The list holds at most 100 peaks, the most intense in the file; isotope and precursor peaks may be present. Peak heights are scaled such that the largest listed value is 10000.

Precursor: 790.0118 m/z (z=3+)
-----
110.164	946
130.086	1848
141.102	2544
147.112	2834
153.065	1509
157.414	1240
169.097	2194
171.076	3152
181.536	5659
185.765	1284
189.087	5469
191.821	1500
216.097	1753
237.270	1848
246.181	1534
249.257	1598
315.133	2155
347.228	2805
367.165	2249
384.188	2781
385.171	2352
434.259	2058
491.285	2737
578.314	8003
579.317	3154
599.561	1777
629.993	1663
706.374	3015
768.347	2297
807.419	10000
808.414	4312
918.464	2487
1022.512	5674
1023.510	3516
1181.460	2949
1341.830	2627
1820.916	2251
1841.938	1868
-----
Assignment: APN(+0.98)TPASGAN(+0.98)GDGSM(+15.99)SQTQSGSTVK
ID confidence: probable
Competing matches: none close
Theoretical neutral mass: 2367.0132 Da | Error: +0.1 ppm | Intensity explained: 66% | Bonds covered: 12 of 24 | Neutral mass: 2367.014 Da | Order taken from the database: A1-P2, N3-T4, P5-A9, N10-M15, S16-Q17
Ions assigned:
| m/z | ion |
|---|---|
| 147.112 | y1 +K |
| 246.181 | y2 +V |
| 347.228 | y3 +T |
| 434.259 | y4 +S |
| 491.285 | y5 +G |
| 578.314 | y6 +S |
| 706.374 | y7 +Q |
| 807.419 | y8 +T |
| 1022.512 | y10 +SQ |
| 169.097 | b2 +AP |
| 385.171 | b4 +N(+0.98)T |
| 768.347 | b9 |
| 130.086 | y1-NH3 |
| 1181.460 | b14-H2O |
| 141.102 | a2 |
| 171.076 | int ST-H2O |
| 189.087 | int ST |
| 216.097 | int SQ |
| 384.188 | int PASGA |
| 579.317 | y6 iso1 |
| 1023.510 | y10 iso1 |

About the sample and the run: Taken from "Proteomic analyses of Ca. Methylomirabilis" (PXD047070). The sample comes from Methylomirabilis (SeqCode). Sample details: treatment: methane-dependent complete denitrification; method: LC-MS/MS data-dependent acquisition. The sample was digested using trypsin. Dissociation method: HCD.